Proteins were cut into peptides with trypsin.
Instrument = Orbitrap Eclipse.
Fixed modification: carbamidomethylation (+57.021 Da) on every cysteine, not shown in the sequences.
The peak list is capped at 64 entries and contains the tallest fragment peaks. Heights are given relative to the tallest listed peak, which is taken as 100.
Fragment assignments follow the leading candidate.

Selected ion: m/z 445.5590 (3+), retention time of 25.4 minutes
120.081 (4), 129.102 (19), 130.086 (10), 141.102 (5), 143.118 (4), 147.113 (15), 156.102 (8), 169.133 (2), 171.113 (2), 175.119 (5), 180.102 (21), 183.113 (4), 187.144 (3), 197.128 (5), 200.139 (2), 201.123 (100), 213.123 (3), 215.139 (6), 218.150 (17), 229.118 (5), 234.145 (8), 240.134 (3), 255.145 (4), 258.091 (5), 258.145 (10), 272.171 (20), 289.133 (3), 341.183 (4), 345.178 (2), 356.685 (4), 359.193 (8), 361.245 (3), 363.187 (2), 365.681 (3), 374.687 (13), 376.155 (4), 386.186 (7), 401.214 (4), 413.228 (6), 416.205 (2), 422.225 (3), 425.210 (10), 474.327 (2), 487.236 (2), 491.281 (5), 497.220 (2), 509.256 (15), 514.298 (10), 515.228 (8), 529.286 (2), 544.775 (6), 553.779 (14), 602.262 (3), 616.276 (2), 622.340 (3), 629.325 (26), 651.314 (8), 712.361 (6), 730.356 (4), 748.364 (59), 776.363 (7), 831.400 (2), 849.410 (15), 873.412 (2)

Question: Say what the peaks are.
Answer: y1 +K at 147.11; y2 +S at 234.15; y3 +E at 363.19; y4 +K at 491.28; y5 +C at 651.31; y6 +P at 748.36; y6^2 at 374.69; y7 +T at 849.41; y7^2 at 425.21; y10^2 +SGL at 553.78; b2 +DI at 229.12; y1-H2O at 129.10; y1-NH3 at 130.09; y3-H2O at 345.18; y6-H2O at 730.36; y6-H2O^2 at 365.68; y7-H2O at 831.40; y7-H2O^2 at 416.21; y10-H2O^2 at 544.78; a2 at 201.12; internal GL-CO at 143.12; internal GL at 171.11; internal LT-CO at 187.14; internal LT-H2O at 197.13; internal LT at 215.14; internal KE-H2O at 240.13; internal PC at 258.09; internal KE at 258.15; internal CK at 289.13; internal SGLT at 359.19; internal PCK at 386.19; internal TPCK at 487.24; internal PCKE at 515.23; internal PCKES at 602.26

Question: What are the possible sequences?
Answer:
#1 DISGLTPCKESK	99%
Another precursor seems to contribute: LM(ox)DLEPR/2 at m/z 445.23, with y1 at 175.12; y2 at 272.17; b3 at 376.16; y3 at 401.21; y4 at 514.30; y5 at 629.33; y6 at 776.36